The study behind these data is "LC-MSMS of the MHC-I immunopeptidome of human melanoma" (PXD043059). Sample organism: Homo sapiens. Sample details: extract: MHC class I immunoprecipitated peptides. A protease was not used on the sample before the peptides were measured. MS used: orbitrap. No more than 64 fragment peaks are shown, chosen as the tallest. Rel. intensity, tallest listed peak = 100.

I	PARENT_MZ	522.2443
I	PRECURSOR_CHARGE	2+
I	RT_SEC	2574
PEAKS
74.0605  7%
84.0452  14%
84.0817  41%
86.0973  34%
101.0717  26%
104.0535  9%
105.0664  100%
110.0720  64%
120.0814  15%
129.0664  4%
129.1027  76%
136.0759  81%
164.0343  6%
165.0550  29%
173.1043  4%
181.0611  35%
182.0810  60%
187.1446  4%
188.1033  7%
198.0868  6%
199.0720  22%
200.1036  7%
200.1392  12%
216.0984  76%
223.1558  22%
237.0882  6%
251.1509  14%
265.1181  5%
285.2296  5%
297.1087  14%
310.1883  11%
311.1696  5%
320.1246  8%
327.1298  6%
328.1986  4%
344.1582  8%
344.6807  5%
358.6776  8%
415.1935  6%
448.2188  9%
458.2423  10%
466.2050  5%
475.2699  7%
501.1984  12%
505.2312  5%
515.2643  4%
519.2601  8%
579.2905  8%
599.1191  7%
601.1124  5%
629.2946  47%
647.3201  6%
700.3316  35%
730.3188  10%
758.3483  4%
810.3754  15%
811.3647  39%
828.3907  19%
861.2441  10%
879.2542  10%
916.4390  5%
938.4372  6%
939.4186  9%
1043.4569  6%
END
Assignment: SQQAKFGDY
Confidence in the match: 0.99
Lower-ranked matches: -
Modifications: none
Chemical formula: C46H66N12O16
Calculated mass: 1042.4720 Da
Bonds covered: 6 of 8
Taxon: Homo sapiens
Residues whose order the peaks leave open: S1-Q2, F6-G7
Fragment ions:
immonium Q-NH3	84.05
immonium K-NH3	84.08
immonium Q	101.07
immonium F	120.08
immonium Y	136.08
y1	182.08
a2	188.10
b2-H2O	198.09
b2-NH3	199.07
int QA	200.10
int AK	200.14
b2	216.10
y2	297.11
int FGD	320.12
b3-NH3	327.13
int QAK	328.20
b3	344.16
b4	415.19
int KFGD	448.22
int QAKF	475.27
y4	501.20
y5	629.29
y6	700.33
y7-H2O	810.38
y7-NH3	811.36
y7	828.39
y8-H2O	938.44
y8-NH3	939.42